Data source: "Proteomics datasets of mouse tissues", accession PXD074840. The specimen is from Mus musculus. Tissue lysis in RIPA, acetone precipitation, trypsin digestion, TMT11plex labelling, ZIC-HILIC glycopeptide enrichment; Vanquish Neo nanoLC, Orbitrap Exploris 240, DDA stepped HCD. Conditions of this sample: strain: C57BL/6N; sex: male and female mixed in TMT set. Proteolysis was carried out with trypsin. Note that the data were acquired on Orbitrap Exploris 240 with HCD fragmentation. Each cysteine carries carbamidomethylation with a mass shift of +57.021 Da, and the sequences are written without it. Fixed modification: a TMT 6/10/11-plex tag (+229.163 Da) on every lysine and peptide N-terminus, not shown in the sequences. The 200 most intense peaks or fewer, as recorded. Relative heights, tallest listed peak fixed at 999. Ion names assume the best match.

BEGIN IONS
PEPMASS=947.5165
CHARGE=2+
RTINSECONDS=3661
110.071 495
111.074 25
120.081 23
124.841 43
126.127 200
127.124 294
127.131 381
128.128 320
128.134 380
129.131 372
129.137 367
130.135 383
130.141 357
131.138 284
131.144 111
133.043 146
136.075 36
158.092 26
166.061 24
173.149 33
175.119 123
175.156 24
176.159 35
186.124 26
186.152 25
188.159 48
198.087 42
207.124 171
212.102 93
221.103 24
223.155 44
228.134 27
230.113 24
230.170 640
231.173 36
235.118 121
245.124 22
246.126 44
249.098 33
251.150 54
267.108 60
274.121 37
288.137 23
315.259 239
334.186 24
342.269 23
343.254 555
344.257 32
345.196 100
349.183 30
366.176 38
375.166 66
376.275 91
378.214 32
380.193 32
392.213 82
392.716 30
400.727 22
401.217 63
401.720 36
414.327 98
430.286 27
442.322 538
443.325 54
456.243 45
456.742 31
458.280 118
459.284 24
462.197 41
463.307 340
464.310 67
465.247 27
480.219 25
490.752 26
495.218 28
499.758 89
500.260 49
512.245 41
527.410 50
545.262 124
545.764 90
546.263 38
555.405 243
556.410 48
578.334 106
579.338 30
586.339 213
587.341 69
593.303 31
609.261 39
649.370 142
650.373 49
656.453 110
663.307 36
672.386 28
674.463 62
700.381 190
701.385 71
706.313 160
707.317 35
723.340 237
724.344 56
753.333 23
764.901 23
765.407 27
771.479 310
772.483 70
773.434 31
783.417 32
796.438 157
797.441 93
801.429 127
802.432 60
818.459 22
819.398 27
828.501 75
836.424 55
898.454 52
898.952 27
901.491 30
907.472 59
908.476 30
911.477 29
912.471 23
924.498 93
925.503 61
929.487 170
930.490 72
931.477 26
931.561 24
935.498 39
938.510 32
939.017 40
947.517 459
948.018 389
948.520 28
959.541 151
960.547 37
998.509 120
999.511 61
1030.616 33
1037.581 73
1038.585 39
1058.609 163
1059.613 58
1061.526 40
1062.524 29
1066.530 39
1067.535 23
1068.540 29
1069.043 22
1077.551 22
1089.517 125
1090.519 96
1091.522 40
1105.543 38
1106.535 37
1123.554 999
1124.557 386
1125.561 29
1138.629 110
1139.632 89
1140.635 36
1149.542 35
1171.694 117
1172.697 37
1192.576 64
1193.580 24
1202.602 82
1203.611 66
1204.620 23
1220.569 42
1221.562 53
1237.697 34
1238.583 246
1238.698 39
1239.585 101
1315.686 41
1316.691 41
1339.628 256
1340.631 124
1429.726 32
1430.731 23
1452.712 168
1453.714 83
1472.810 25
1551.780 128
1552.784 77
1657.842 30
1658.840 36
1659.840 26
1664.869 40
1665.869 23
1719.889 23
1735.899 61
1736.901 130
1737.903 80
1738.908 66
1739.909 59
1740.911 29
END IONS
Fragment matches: 175.119 -> y1; 349.183 -> y3; 512.245 -> y4; 723.340 -> y6; 836.424 -> y7; 935.498 -> y8; 1066.530 -> y9; 1123.554 -> y10; 1238.583 -> y11; 1339.628 -> y12; 1452.712 -> y13; 1551.780 -> y14; 343.254 -> b1; 442.322 -> b2; 555.405 -> b3; 656.453 -> b4; 771.479 -> b5; 828.501 -> b6; 959.541 -> b7; 1058.609 -> b8; 1171.694 -> b9; 158.092 -> y1-NH3; 245.124 -> y2-NH3; 495.218 -> y4-NH3; 609.261 -> y5-NH3; 706.313 -> y6-NH3; 819.398 -> y7-NH3; 1105.543 -> y10-H2O; 1220.569 -> y11-H2O; 1221.562 -> y11-NH3; 315.259 -> a1; 414.327 -> a2; 527.410 -> a3; 1030.616 -> a8; 938.510 -> prec-H2O²⁺; 947.517 -> prec²⁺; 212.102 -> int PN; 288.137 -> int GMV; 375.166 -> int PNY; 401.217 -> int GMVI; 462.197 -> int PNYS; 136.075 -> Imm-Y; 230.170 -> whole tag; 126.127 -> reporter ion; 127.124 -> reporter ion; 127.131 -> reporter ion; 128.128 -> reporter ion; 128.134 -> reporter ion; 129.131 -> reporter ion; 129.137 -> reporter ion; 130.135 -> reporter ion; 130.141 -> reporter ion; 131.138 -> reporter ion; 131.144 -> reporter ion; 231.173 -> whole tag M+1; 344.257 -> b1 M+1; 443.325 -> b2 M+1; 556.410 -> b3 M+1; 707.317 -> y6-NH3 M+1; 724.344 -> y6 M+1; 772.483 -> b5 M+1; 939.017 -> prec-H2O²⁺ M+1; 948.018 -> prec²⁺ M+1; 948.520 -> prec²⁺ M+2; 960.547 -> b7 M+1; 1059.613 -> b8 M+1; 1067.535 -> y9 M+1; 1068.540 -> y9 M+2; 1124.557 -> y10 M+1; 1125.561 -> y10 M+2; 1172.697 -> b9 M+1; 1239.585 -> y11 M+1; 1340.631 -> y12 M+1; 1453.714 -> y13 M+1; 1552.784 -> y14 M+1
Candidates:
1) LVITN[+0.9840]GMVIPNYSSR, 0.99
PTMs: deamidation on N5
Theoretical neutral mass: 1893.0233 Da
Error: -2.5 ppm
Intensity explained: 61%
Backbone bonds with an ion: 12 of 14
Measured neutral mass: 1893.018 Da
Residues whose order the peaks leave open: P10-N11